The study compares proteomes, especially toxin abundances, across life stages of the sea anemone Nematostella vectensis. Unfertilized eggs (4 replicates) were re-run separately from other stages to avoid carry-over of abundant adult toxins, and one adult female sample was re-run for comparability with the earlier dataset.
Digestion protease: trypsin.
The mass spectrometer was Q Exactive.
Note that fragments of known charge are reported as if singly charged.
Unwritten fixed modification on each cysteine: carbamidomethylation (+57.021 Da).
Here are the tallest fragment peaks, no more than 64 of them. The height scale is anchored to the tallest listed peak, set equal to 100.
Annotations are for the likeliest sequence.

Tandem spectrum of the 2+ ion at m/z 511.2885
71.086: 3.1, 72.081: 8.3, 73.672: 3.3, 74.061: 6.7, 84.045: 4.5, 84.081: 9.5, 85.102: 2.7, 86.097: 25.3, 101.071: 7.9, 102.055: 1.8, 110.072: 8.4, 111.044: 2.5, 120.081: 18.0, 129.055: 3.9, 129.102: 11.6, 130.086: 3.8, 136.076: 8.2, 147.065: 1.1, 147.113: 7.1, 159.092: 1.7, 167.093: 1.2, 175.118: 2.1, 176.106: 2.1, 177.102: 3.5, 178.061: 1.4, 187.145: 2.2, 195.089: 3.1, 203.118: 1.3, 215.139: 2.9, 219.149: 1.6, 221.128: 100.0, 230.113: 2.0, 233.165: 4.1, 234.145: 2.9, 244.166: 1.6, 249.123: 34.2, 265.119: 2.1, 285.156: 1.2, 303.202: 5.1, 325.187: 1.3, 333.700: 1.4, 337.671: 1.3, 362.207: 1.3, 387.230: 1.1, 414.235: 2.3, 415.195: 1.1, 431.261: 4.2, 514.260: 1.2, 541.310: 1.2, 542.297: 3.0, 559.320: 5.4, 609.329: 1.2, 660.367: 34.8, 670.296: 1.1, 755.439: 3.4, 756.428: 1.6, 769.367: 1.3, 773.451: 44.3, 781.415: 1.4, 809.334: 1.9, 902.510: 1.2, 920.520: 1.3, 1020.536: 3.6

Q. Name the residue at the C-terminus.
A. K = lysine.

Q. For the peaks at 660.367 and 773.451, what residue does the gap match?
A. Difference 113.084, in line with leucine or isoleucine (L/I) (residue mass 113.084).

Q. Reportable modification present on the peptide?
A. Modifications to report: none.

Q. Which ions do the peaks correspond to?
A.
- Imm-V, 72.081
- a1, 74.061
- Imm-Q-NH3, 84.045
- Imm-K-NH3, 84.081
- Imm-L/I, 86.097
- Imm-Q, 101.071
- Imm-F, 120.081
- y1-H2O, 129.102
- y1-NH3, 130.086
- y1, 147.113
- internal IT-CO, 187.145
- internal IT, 215.139
- a2, 221.128
- internal TQ, 230.113
- b2, 249.123
- internal QGV, 285.156
- y3, 303.202
- b3, 362.207
- y7(2+), 387.230
- y4-NH3, 414.235
- internal TQQG, 415.195
- y4, 431.261
- y5-NH3, 542.297
- y5, 559.320
- y6, 660.367
- y7-H2O, 755.439
- y7-NH3, 756.428
- y7, 773.451
- y8-H2O, 902.510
- y8, 920.520

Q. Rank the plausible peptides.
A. TFITQQGVK 0.99

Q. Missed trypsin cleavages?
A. Zero missed sites.

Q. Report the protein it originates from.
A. MHD domain-containing protein (NEMVEDRAFT_v1g102934, A7S370), residues 131 to 139.